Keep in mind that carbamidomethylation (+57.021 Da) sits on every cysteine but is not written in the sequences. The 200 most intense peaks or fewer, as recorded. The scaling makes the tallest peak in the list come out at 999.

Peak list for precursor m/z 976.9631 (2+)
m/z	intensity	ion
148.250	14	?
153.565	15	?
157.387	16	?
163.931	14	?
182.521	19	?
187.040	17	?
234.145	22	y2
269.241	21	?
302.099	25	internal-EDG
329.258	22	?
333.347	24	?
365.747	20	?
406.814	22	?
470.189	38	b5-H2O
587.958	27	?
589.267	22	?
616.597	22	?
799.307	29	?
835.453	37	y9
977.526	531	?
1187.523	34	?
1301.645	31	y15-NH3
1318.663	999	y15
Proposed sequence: VEDGSFPGGGNTGSVSLASSK
Chance of being right: 0.60
Measured neutral mass: 1951.912 Da

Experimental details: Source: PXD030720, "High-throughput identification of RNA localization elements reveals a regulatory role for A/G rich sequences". Sampled organism(s): Mus musculus. Experimental condition: material: RNA pull-down eluate from differentiated neuronal cell lysate; extract: desthiobiotinylated RNA affinity purification. Digestion enzyme: trypsin. Acquisition instrument: Q Exactive HF. Where isotope peaks gave a fragment's charge, it was converted to its singly charged m/z.